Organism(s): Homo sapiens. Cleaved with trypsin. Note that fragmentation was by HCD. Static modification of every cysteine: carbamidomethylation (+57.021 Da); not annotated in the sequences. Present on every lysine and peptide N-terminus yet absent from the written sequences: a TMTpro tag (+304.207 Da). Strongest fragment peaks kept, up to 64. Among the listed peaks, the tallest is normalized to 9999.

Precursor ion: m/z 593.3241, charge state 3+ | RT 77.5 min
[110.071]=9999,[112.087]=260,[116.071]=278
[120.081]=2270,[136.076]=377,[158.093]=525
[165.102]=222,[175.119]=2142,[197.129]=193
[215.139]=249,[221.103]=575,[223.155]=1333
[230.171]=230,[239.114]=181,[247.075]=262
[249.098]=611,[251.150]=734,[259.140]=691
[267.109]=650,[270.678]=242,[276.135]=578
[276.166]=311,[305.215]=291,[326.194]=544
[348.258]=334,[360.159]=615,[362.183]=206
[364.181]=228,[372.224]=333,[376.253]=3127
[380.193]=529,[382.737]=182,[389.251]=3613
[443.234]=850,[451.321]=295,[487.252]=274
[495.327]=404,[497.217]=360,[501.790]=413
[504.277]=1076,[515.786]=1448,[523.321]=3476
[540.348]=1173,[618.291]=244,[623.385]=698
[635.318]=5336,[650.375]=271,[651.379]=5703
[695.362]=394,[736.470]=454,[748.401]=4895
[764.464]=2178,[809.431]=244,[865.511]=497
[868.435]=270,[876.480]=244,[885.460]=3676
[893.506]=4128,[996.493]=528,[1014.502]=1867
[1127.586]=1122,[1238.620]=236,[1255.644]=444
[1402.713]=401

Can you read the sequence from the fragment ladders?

A neutral mass of 1776.950 Da follows from the precursor at m/z 593.3241 with charge 3+.

Here is the y series, read from the C-terminus and starting from water plus a proton (19.018):
y1 175.119: +156.101 = R
y2 276.166: +101.047 = T
y3 389.251: +113.085 = L/I
y4 504.277: +115.026 = D
y5 635.318: +131.041 = M
y6 748.401: +113.083 = L/I
y7 885.460: +137.059 = H
y8 1014.502: +129.042 = E
y9 1127.586: +113.084 = L/I
y10 1255.644: +128.058 = Q
y11 1402.713: +147.069 = F
Delta mass, final y ion to intact peptide (MH+): 375.24 = A with the terminal +304.21

Series: b; read from: N-terminus; start: a proton (1.007):
b1 376.253: +375.246 = A with the terminal +304.21
b2 523.321: +147.068 = F
b3 651.379: +128.058 = Q
b4 764.464: +113.085 = L/I
b5 893.506: +129.042 = E

Sequence matched: AFQLEHIMDLTR (theoretical mass 1776.952 Da). These steps cannot tell L from I.

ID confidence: firm, 99%
Annotation: imm H 110.071, imm R-17 112.087, imm F 120.081, y1-17 158.093, y1 175.119, internal LT-18 197.129, internal LT 215.139, internal HI-28 223.155, internal EH-28 239.114, internal MD 247.075, internal EH-18 249.098, internal HI 251.150, y2-17 259.140, internal EH 267.109, internal FQ 276.135, y2 276.166, whole tag 305.215, a1 348.258, internal IMD 360.159, internal LEH-18 362.183, y3-17 372.224, b1 376.253, internal LEH 380.193, y3 389.251, y7^2 443.234, y4-17 487.252, a2 495.327, internal HIMD 497.217, y4 504.277, b6^2 515.786, b2 523.321, y5-17 618.291, a3 623.385, y5 635.318, b3 651.379, b9^2 695.362, a4 736.470, y6 748.401, b4 764.464, a5 865.511, y7-17 868.435, b5-17 876.480, y7 885.460, b5 893.506, y8-18 996.493, y8 1014.502, y9 1127.586, y10-17 1238.620, y10 1255.644, y11 1402.713